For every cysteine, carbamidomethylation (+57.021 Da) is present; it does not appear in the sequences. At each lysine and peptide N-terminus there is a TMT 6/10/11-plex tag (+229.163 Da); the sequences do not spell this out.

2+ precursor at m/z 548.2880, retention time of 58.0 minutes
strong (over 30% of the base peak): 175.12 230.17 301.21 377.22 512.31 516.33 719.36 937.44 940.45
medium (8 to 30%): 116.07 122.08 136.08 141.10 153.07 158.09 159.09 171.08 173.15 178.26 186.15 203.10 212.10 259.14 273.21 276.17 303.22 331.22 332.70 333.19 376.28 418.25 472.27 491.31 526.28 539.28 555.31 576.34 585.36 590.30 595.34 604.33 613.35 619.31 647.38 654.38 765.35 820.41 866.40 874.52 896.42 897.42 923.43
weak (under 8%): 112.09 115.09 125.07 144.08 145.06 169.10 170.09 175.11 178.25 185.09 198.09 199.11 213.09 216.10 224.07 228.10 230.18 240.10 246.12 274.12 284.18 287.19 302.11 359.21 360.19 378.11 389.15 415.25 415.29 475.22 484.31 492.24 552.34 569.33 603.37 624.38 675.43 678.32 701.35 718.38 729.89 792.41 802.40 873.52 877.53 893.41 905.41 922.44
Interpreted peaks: 175.12 = y1; 276.17 = y2; 377.22 = y3; 492.24 = y4; 678.32 = y5; 765.35 = y6; 331.22 = b1; 418.25 = b2; 604.33 = b3; 719.36 = b4; 820.41 = b5; 158.09 = y1-NH3; 259.14 = y2-NH3; 359.21 = y3-H2O; 360.19 = y3-NH3; 475.22 = y4-NH3; 701.35 = b4-H2O; 802.40 = b5-H2O; 303.22 = a1; 576.34 = a3; 792.41 = a5; 539.28 = prec-H2O(2+); 389.15 = internal-SWD; 112.09 = Imm-R-NH3; 159.09 = Imm-W; 230.17 = tag ion
Sequence: TSWDTTR
Probability: 0.99
Formula: C44[13C]4H75N12[15N]O16; Theoretical neutral mass: 1094.5559 Da; Precursor error: +5.0 ppm; Explained intensity: 41%; Bonds covered: 6 of 6; Protein's organism: Desulfitobacterium hafniense; Precursor neutral mass: 1094.561 Da; Order not fixed by the main ion series: none

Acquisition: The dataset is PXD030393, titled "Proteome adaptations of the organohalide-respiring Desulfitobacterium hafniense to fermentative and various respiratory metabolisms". Sample source (organism): Desulfitobacterium hafniense DCB-2. The peptides result from digestion with trypsin. Fragmentation by HCD; spectra measured on Orbitrap Fusion Lumos.